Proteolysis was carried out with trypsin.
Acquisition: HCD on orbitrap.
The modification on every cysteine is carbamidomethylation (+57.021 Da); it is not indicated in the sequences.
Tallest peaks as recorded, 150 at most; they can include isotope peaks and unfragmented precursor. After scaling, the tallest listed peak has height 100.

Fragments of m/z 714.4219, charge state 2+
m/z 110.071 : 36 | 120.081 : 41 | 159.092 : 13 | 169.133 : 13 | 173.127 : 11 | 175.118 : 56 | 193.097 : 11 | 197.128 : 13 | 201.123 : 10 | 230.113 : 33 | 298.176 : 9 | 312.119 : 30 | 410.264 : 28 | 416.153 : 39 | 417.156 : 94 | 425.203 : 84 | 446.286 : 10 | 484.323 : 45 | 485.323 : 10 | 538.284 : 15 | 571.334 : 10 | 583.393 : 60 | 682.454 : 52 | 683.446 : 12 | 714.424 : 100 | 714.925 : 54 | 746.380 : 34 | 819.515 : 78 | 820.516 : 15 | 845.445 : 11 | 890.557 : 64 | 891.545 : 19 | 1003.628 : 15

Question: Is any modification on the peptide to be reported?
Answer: Yes; cyclisation to pyroglutamate on the N-terminus.

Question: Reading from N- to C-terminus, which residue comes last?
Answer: Arginine (R).

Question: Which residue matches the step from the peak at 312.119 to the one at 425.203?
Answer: gap=113.084; residue=leucine or isoleucine (L/I); residue mass=113.084

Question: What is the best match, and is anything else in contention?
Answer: [Gln->pyro-Glu]-QAELLAHVVPLVR, 0.99

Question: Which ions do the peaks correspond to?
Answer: immonium H (110.071), internal-VP-CO (169.133), y_1 (175.118), internal-VP (197.128), b_3 (312.119), y_7++ (410.264), b_4 (425.203), y_4 (484.323), y_4 13C (485.323), b_5 (538.284), y_5 (583.393), y_6 (682.454), parent++ (714.424), parent++ 13C (714.925), b_7 (746.380), y_7 (819.515), y_7 13C (820.516), b_8 (845.445), y_8 (890.557), y_9 (1003.628)

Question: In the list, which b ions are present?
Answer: b3, b4, b5, b7 and b8.

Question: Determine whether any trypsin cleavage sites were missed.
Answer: No, none.